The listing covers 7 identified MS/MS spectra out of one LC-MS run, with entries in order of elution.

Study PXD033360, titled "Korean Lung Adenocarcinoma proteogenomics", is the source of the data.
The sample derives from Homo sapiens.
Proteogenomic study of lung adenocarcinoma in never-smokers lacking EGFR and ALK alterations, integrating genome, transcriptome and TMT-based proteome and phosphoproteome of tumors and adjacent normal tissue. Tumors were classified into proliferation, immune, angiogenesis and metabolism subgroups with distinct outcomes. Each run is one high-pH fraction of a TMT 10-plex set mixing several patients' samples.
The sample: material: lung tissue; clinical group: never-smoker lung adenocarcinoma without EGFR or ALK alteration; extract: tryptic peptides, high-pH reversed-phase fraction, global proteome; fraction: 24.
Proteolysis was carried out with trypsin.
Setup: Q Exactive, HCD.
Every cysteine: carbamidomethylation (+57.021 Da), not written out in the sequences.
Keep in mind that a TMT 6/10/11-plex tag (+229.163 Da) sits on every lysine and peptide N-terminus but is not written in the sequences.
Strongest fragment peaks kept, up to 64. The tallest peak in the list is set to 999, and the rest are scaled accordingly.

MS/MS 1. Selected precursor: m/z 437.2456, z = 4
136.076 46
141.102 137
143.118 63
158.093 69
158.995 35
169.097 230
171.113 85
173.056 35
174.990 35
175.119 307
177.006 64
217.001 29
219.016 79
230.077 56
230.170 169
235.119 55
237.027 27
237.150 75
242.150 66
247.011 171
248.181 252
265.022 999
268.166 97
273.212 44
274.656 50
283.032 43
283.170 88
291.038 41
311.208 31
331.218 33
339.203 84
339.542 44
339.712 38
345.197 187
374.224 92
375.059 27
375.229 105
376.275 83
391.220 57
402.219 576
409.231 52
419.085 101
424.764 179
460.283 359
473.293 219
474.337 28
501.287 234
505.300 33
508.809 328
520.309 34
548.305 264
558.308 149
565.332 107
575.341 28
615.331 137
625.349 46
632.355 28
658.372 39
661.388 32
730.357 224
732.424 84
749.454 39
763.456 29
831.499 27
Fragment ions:
b2	402.219
y8^2	460.283
y9^2	508.809
y1	175.119
y4-17	548.305
b3	501.287
int. PA	169.097
b6	730.357
a3	473.293
b1	345.197
y7^2	424.764
cleaved tag	230.170
b4	558.308
b5	615.331
int. PA-28	141.102
y4	565.332
y6^2	375.229
int. PAV	268.166
a2	374.224
y4^2	283.170
int. AV	171.113
int. PAVA	339.203
y6-17	732.424
y1-17	158.093
int. AVA	242.150
int. AV-28	143.118
int. PHR	391.220
int. GGD	230.077
int. PH	235.119
y4-17^2	274.656
y9^3	339.542
y6	749.454
y5^2	339.712
int. GD	173.056
y2	331.218
y5-17	661.388
y7-17	831.499
Rank 1: DGVGGDPAVALPHRR
Match probability: 99%

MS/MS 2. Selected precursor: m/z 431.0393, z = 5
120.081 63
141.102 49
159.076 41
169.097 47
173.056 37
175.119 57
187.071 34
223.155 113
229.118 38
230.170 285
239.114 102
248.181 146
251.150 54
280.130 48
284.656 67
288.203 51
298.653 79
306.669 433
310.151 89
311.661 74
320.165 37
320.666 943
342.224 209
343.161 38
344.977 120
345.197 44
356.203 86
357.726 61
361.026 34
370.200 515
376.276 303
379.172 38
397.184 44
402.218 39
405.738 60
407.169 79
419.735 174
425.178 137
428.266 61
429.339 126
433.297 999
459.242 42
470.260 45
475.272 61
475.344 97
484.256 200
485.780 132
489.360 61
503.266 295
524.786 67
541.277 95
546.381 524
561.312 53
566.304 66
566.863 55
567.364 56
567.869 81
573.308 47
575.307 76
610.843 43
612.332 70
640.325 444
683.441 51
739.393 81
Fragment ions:
y2	433.297
b4^2	320.666
y3	546.381
b5^2	370.200
b4	640.325
y1	376.276
b3	503.266
cleaved tag	230.170
y4^2	342.224
b7^2	484.256
b6^2	419.735
int. DATH	425.178
y7^2	485.780
int. HI-28	223.155
int. TH	239.114
b8^2	541.277
int. ATH	310.151
b5	739.393
b4-18^2	311.661
a4	612.332
a3	475.272
y6^2	428.266
int. HI	251.150
y4	683.441
b1	345.197
int. GT	159.076
b2	402.218
int. VEN	343.161
int. VE	229.118
int. DA	187.071
Rank 1: DGTHVVENVDATHIGK picked at isotope +1
Match probability: 99%

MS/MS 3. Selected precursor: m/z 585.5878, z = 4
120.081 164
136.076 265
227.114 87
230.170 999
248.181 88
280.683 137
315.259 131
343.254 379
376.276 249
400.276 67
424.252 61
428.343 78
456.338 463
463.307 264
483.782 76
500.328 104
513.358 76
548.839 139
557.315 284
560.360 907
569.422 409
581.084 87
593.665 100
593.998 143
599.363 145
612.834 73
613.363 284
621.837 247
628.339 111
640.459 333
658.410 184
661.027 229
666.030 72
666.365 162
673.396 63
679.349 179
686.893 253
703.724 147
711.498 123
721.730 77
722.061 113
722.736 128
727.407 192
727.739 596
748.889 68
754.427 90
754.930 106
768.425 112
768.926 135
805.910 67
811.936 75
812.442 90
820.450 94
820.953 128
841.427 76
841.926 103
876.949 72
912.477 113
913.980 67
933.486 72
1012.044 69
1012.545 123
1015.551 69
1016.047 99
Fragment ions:
cleaved tag	230.170
y3	560.360
b2	456.338
b3	569.422
b1	343.254
b4	640.459
y7^2	557.315
b9^2	613.363
imm Y	136.076
y2	463.307
b10^2	686.893
y1	376.276
y8^2	621.837
y9^2	679.349
imm F	120.081
y15^3 iso1	666.365
b13^3 iso1	593.998
b8^2	548.839
y3^2	280.683
b11^2 iso1	768.926
a1	315.259
b5	711.498
b11^2	768.425
y14^3	628.339
y12-17^2 iso1	841.926
b13^3	593.665
b12^2 iso1	812.442
precursor-17^4	581.084
a2	428.343
y6^2	483.782
y12-17^2	841.427
b12^2	811.936
y8-18^2	612.834
y15^3	666.030
y13-17^2	876.949
y14-17^2	933.486
y10-17^2	748.889
y11-17^2	805.910
Rank 1: LILAANRDEFYSRPSK picked at isotope +1
Match probability: 99%

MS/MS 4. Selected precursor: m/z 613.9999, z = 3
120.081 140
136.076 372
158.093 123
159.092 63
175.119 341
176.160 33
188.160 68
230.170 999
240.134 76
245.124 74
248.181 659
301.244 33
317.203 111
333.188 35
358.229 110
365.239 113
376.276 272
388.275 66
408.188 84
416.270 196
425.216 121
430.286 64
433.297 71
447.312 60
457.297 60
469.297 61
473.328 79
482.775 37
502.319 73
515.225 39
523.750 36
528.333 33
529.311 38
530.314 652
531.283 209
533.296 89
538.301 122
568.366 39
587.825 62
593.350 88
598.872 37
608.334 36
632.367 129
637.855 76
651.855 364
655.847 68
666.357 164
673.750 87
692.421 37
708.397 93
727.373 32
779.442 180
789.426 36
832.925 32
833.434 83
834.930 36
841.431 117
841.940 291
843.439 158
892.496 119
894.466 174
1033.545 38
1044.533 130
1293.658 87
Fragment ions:
cleaved tag	230.170
b3	530.314
imm Y	136.076
b9^2	651.855
y1	175.119
b7^2	531.283
b2	416.270
y6	779.442
y7	894.466
y5	666.357
b7-17	1044.533
y1-17	158.093
y4	538.301
y3	425.216
b1	317.203
b10^2	708.397
y10-17	1293.658
y3-17	408.188
y2-17	245.124
a3	502.319
y10^2	655.847
a2	388.275
b8^2	587.825
y8-17	1033.545
Rank 1: SVNPYRDLQIYSR
Match probability: 99%

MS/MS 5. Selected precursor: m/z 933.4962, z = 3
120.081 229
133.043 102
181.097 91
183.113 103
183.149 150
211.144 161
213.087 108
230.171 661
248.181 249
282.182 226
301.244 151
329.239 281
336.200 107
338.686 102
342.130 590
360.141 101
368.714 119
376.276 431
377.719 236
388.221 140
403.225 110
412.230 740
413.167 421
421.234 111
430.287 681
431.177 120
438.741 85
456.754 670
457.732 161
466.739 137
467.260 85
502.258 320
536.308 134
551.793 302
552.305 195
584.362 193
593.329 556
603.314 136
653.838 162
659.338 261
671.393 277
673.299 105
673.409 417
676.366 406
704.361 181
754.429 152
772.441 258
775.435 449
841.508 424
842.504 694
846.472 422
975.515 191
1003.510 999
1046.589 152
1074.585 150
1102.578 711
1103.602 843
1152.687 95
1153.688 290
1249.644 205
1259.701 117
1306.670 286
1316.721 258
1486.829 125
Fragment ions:
b8	1003.510
b9	1102.578
b2	430.287
cleaved tag	230.171
y3	593.329
y1	376.276
b11	1306.670
b1	329.239
b5	671.393
b6	772.441
imm F	120.081
b10	1249.644
b4	584.362
a8	975.515
b6-18	754.429
a1	301.244
a9	1074.585
y2	536.308
imm C(cam)	133.043
Rank 1: VTPGSTCAVFGLGGVGLSAIMGCK picked at isotope +1
Match probability: 99%

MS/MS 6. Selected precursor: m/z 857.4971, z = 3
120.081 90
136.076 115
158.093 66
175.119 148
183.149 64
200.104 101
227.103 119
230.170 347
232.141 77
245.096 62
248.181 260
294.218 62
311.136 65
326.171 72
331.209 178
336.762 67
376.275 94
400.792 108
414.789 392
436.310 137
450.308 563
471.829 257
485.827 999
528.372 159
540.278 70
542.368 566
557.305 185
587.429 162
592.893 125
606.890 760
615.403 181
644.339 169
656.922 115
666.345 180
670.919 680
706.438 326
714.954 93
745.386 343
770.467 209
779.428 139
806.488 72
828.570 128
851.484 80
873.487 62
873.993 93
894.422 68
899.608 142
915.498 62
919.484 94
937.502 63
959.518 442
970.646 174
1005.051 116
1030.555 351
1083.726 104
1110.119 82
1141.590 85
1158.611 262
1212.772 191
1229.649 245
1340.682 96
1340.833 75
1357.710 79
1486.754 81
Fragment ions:
b5^2	485.827
b7^2	606.890
b8^2	670.919
b6^2	542.368
b4^2	450.308
y9	959.518
b3^2	414.789
y10	1030.555
cleaved tag	230.170
y7	745.386
b9^2	706.438
y11	1158.611
y12	1229.649
b10^2	770.467
b7	1212.772
y5	557.305
y3	331.209
b5	970.646
y6	644.339
b1	587.429
y1	175.119
b4	899.608
b3	828.570
int. PE	227.103
b6	1083.726
int. QA	200.104
y13-17	1340.682
y11-17	1141.590
y14	1486.754
precursor-17^3	851.484
y13	1357.710
y2	232.141
b8	1340.833
int. PEV	326.171
y5-17	540.278
y1-17	158.093
b1^2	294.218
Rank 1: KLQAALEQAQATLTSPEVGR picked at isotope +1
Match probability: 99%

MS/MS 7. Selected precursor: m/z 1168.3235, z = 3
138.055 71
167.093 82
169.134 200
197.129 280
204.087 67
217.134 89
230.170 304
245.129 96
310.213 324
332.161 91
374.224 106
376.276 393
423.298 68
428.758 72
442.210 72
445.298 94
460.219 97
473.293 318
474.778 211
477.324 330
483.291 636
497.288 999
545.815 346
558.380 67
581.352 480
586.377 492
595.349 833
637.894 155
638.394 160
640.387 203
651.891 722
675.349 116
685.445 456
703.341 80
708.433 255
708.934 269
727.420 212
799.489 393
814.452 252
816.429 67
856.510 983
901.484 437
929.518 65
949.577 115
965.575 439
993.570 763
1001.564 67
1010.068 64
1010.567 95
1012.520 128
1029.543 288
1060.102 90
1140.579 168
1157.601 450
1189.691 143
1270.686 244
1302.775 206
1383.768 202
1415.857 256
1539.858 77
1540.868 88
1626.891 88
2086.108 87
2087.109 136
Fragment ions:
b8^2	497.288
b7	856.510
b10^2	595.349
b8	993.570
b11^2	651.891
int. LIQQ	483.291
b4	586.377
b5	685.445
y8	1157.601
a8	965.575
y6	901.484
y1	376.276
b6	799.489
b9^2	545.815
y2	477.324
int. PVL	310.213
b3	473.293
cleaved tag	230.170
y7	1029.543
int. PV	197.129
b12^2 iso1	708.934
b12	1415.857
b12^2	708.433
y5	814.452
y9	1270.686
y4	727.420
b11	1302.775
y3	640.387
y10	1383.768
int. PV-28	169.134
y8-17	1140.579
b10	1189.691
y17 iso1	2087.109
y7-17	1012.520
b2	374.224
int. PFSQ	460.219
int. PF	245.129
b18^2 iso1	1010.567
a3	445.298
int. PFS	332.161
int. PF-28	217.134
y12 iso1	1540.868
y13	1626.891
y17	2086.108
y12	1539.858
int. PVLL	423.298
a4	558.380
b16-17^2	929.518
b18^2	1010.068
Rank 1: GSVLVNGHPVLLPFSQSGVLIQQSSSYTK picked at isotope +2
Match probability: 98%